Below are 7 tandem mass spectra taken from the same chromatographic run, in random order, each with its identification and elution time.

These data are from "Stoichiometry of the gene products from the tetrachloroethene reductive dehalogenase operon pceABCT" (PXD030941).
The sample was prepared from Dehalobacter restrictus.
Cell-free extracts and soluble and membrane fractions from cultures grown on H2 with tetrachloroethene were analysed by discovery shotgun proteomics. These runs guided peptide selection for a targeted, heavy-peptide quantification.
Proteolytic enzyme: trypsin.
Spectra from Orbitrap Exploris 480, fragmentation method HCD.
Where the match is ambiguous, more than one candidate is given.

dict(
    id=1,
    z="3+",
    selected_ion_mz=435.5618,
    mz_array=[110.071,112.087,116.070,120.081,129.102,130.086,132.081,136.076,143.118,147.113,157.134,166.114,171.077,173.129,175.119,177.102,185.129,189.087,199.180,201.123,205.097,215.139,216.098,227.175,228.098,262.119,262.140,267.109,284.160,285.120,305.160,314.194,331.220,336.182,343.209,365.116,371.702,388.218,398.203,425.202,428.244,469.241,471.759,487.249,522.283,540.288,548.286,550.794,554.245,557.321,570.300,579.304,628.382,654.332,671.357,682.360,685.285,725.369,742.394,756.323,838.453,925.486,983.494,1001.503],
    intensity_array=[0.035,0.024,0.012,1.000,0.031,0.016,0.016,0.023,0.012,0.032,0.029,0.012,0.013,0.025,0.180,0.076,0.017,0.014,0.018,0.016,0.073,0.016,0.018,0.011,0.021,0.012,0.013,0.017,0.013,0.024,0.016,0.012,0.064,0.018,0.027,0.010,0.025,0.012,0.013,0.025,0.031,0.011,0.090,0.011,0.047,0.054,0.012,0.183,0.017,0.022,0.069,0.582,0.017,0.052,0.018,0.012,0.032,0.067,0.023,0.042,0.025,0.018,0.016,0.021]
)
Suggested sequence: FGGTSLANPERR (0.99)
Peak annotations:
- 112.087: R-NH3 immonium
- 120.081: F immonium
- 157.134: internal LA-CO
- 166.114: y2²⁺
- 171.077: internal TS-H2O
- 173.129: internal SL-CO
- 175.119: y1
- 177.102: a2
- 185.129: internal LA
- 189.087: internal TS
- 201.123: internal SL
- 205.097: b2
- 216.098: internal GGT
- 262.119: b3
- 314.194: y2-NH3
- 331.220: y2
- 336.182: y5²⁺
- 371.702: y6²⁺
- 428.244: y7²⁺
- 471.759: y8²⁺
- 522.283: y9²⁺
- 540.288: y4-NH3
- 550.794: y10²⁺
- 557.321: y4
- 570.300: y11-H2O²⁺
- 579.304: y11²⁺
- 654.332: y5-NH3
- 671.357: y5
- 725.369: y6-NH3
- 742.394: y6
- 838.453: y7-NH3
- 925.486: y8-NH3
RT: 43.0 min

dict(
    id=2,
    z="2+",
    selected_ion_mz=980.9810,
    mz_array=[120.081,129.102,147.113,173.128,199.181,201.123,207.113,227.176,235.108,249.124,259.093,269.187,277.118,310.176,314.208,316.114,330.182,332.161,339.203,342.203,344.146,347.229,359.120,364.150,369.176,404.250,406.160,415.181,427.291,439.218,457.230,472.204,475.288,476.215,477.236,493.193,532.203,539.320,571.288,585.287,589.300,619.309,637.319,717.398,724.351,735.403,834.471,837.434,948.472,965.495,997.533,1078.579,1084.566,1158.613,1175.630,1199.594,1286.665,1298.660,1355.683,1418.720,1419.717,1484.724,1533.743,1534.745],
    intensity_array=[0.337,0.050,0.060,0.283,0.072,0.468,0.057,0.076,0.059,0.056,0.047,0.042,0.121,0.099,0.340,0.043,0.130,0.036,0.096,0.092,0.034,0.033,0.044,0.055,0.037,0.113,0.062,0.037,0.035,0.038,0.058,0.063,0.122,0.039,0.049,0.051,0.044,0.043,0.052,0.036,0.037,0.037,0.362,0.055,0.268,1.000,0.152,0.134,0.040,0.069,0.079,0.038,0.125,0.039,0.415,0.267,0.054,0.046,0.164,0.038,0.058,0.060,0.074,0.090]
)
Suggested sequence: LSFEEGVDSYVPYAGSLK (0.99)
Peak annotations:
- 120.081: F immonium
- 129.102: y1-H2O
- 147.113: y1
- 173.128: a2
- 201.123: b2
- 207.113: internal SF-CO
- 235.108: internal SF
- 249.124: internal FE-CO
- 259.093: internal EE
- 277.118: internal FE
- 316.114: internal EEG
- 330.182: b3-H2O
- 332.161: internal PYA
- 347.229: y3
- 364.150: internal SFE
- 404.250: y4
- 406.160: internal FEE
- 415.181: internal EEGV
- 475.288: y5
- 476.215: internal PYAGS
- 477.236: b4
- 493.193: internal SFEE
- 589.300: internal PYAGSL
- 717.398: y7-H2O
- 735.403: y7
- 834.471: y8
- 997.533: y9
- 1084.566: y10
- 1199.594: y11
- 1298.660: y12
- 1355.683: y13
- 1484.724: y14
Further peaks fit a co-eluting peptide: SILLDDQPLQLSPTEYK (2+, m/z 980.52): y2 310.176, b3 314.208, b4 427.291, y3 439.218, y5 637.319, y6 724.351, y7 837.434, y8 965.495, y9 1078.579, y10 1175.630, y12 1418.720, y13 1533.743
RT: 67.3 min

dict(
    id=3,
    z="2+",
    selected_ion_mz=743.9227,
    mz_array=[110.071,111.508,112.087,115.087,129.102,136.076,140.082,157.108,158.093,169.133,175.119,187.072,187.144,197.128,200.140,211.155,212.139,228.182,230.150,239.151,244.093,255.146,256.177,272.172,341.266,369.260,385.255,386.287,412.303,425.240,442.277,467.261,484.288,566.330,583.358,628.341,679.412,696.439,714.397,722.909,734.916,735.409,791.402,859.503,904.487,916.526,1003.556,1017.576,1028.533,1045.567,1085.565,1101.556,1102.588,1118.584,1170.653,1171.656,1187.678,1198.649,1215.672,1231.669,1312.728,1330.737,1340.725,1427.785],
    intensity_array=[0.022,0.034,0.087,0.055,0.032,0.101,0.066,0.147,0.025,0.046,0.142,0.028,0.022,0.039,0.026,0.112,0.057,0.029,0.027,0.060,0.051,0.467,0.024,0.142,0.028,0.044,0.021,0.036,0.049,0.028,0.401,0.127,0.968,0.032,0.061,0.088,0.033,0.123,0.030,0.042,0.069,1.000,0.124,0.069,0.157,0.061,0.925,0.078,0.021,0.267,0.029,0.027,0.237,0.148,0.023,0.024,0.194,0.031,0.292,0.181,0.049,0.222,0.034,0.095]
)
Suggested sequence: RVIDVLYGEGLPR (0.99)
Peak annotations:
- 112.087: R-NH3 immonium
- 136.076: Y immonium
- 157.108: y1-H2O
- 158.093: y1-NH3
- 175.119: y1
- 187.072: internal GE
- 228.182: a2
- 239.151: b2-NH3
- 244.093: internal GEG
- 255.146: y2-NH3
- 256.177: b2
- 272.172: y2
- 341.266: a3
- 369.260: b3
- 385.255: y3
- 442.277: y4
- 467.261: b4-NH3
- 484.288: b4
- 566.330: b5-NH3
- 583.358: b5
- 628.341: y6
- 679.412: b6-NH3
- 696.439: b6
- 734.916: parent-H2O²⁺
- 735.409: parent-NH3²⁺
- 791.402: y7
- 859.503: b7
- 904.487: y8
- 916.526: b8
- 1003.556: y9
- 1017.576: a9
- 1028.533: b9-NH3
- 1045.567: b9
- 1085.565: b10-NH3
- 1101.556: y10-NH3
- 1102.588: b10
- 1118.584: y10
- 1187.678: a11
- 1198.649: b11-NH3
- 1215.672: b11
- 1231.669: y11
- 1312.728: b12
- 1330.737: y12
RT: 59.9 min

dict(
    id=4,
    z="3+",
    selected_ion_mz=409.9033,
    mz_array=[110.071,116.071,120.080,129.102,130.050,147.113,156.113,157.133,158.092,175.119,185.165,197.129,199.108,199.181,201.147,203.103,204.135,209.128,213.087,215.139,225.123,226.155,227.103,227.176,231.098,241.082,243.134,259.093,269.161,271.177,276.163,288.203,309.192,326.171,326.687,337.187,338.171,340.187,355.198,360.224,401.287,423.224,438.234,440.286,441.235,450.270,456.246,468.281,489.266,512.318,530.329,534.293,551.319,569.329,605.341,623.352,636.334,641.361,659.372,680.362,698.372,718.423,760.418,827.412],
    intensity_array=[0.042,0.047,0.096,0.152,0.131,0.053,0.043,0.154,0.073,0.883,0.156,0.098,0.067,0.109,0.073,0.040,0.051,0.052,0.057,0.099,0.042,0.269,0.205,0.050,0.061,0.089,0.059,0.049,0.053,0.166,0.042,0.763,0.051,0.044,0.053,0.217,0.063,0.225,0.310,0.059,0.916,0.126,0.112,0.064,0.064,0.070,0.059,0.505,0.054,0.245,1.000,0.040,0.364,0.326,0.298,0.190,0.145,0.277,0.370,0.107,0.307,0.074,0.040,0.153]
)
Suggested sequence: KPELTEELIR (0.99)
Peak annotations:
- 158.092: y1-NH3
- 175.119: y1
- 197.129: internal LT-H2O
- 199.108: internal PE-CO
- 199.181: internal LI-CO
- 201.147: y3²⁺
- 203.103: internal TE-CO
- 209.128: b2-NH3
- 213.087: internal TE-H2O
- 215.139: internal LT
- 225.123: internal EL-H2O
- 226.155: b2
- 227.103: internal PE
- 227.176: internal LI
- 231.098: internal TE
- 241.082: internal EE-H2O
- 243.134: internal EL
- 259.093: internal EE
- 271.177: y2-NH3
- 276.163: b5-H2O²⁺
- 288.203: y2
- 337.187: b3-H2O
- 338.171: b3-NH3
- 340.187: internal PEL
- 355.198: b3
- 401.287: y3
- 440.286: a4
- 441.235: internal PELT
- 450.270: b4-H2O
- 468.281: b4
- 512.318: y4-H2O
- 530.329: y4
- 551.319: b5-H2O
- 569.329: b5
- 641.361: y5-H2O
- 659.372: y5
- 680.362: b6-H2O
- 698.372: b6
- 760.418: y6
- 827.412: b7
RT: 52.1 min

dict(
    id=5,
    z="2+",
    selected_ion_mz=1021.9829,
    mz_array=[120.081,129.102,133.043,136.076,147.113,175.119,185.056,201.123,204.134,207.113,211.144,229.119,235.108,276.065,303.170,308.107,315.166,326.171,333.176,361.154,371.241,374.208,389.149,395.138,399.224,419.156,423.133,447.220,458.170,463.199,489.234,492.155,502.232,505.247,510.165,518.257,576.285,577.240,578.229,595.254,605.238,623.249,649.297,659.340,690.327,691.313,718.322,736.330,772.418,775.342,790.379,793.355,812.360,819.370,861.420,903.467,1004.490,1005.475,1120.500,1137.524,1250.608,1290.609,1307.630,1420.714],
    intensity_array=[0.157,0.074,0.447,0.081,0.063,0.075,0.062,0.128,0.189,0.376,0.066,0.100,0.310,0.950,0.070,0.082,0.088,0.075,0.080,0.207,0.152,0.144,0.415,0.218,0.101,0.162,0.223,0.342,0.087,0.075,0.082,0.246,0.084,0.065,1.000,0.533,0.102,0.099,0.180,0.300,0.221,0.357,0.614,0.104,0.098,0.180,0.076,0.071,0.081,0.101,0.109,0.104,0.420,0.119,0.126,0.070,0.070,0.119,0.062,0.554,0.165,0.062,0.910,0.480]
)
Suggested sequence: SFC(+57.02)DILGLDPLYMANEGK (0.99)
Peak annotations:
- 120.081: F immonium
- 129.102: y1-H2O
- 133.043: C(cam) immonium
- 136.076: Y immonium
- 147.113: y1
- 201.123: internal DI-CO
- 204.134: y2
- 207.113: a2
- 211.144: internal PL
- 229.119: internal DI
- 235.108: b2
- 276.065: internal C(+57.02)D
- 308.107: internal FC(+57.02)
- 315.166: y3-H2O
- 326.171: internal LDP
- 333.176: y3
- 374.208: internal PLY
- 389.149: internal C(+57.02)DI
- 395.138: b3
- 399.224: internal DILG
- 423.133: internal FC(+57.02)D
- 447.220: y4
- 489.234: internal DPLY
- 492.155: b4-H2O
- 502.232: internal C(+57.02)DIL
- 505.247: internal PLYM
- 510.165: b4
- 518.257: y5
- 576.285: internal PLYMA
- 595.254: a5
- 605.238: b5-H2O
- 623.249: b5
- 649.297: y6
- 690.327: internal PLYMAN
- 718.322: b6-H2O
- 736.330: b6
- 775.342: b7-H2O
- 793.355: b7
- 812.360: y7
- 1004.490: y9-H2O
- 1005.475: y9-NH3
- 1120.500: y10-NH3
- 1137.524: y10
- 1250.608: y11
- 1290.609: y12-NH3
- 1307.630: y12
- 1420.714: y13
RT: 74.9 min

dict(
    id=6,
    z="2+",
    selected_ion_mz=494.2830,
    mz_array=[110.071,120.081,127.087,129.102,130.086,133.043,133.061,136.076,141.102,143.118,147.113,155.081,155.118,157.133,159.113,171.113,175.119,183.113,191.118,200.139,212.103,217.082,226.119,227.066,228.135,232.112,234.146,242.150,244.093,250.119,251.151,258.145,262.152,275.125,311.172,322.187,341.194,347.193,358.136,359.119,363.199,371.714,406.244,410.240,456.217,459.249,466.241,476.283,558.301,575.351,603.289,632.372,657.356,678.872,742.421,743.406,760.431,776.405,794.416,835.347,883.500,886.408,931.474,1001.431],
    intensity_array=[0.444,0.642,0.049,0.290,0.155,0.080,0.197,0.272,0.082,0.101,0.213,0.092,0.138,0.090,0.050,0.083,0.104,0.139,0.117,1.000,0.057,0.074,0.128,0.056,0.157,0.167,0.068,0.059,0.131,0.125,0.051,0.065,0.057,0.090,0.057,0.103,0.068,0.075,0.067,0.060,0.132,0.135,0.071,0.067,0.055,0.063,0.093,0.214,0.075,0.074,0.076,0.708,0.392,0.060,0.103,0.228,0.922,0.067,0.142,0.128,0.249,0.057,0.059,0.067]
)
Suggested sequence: NIQGVLTSR (0.99)
Peak annotations:
- 175.119: y1
- 200.139: a2
- 228.135: b2
- 262.152: y2
- 363.199: y3
- 371.714: y7-H2O²⁺
- 476.283: y4
- 575.351: y5
- 632.372: y6
- 742.421: y7-H2O
- 743.406: y7-NH3
- 760.431: y7
Further peaks fit a co-eluting peptide: DQNYPGAIAIHHPNVAEK (4+, m/z 494.25): y1 147.113, b2 244.093, y3 347.193, b3 358.136, y6 657.356, y7 794.416, y8 931.474
RT: 49.5 min

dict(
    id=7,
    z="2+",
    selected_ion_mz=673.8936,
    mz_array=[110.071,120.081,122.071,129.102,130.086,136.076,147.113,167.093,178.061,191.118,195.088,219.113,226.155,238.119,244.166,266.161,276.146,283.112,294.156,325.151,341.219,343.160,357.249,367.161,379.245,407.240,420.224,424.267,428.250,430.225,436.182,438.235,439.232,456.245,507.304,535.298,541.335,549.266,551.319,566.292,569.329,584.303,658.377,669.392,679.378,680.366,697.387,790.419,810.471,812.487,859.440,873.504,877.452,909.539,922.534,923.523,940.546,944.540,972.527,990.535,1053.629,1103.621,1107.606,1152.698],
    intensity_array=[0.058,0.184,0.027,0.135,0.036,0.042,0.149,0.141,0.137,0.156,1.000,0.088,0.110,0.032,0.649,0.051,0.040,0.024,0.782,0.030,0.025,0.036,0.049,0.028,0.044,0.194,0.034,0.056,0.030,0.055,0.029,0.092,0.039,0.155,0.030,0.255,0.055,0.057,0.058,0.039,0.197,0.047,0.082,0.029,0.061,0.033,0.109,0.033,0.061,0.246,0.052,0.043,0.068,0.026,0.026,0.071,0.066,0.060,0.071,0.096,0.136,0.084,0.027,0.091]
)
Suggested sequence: GHVIQPSASLIPK (0.99)
Peak annotations:
- 110.071: H immonium
- 129.102: y1-H2O
- 130.086: y1-NH3
- 147.113: y1
- 167.093: a2
- 195.088: b2
- 226.155: y2-H2O
- 244.166: y2
- 266.161: a3
- 276.146: b3-H2O
- 294.156: b3
- 341.219: internal VIQ
- 343.160: internal PSAS
- 357.249: y3
- 379.245: a4
- 407.240: b4
- 430.225: b9-H2O²⁺
- 439.232: b9²⁺
- 456.245: internal PSASL
- 507.304: a5
- 535.298: b5
- 569.329: internal PSASLI
- 790.419: b8
- 812.487: y8
- 859.440: b9-H2O
- 877.452: b9
- 922.534: y9-H2O
- 923.523: y9-NH3
- 940.546: y9
- 972.527: b10-H2O
- 990.535: b10
- 1053.629: y10
- 1103.621: b11
- 1152.698: y11
RT: 52.7 min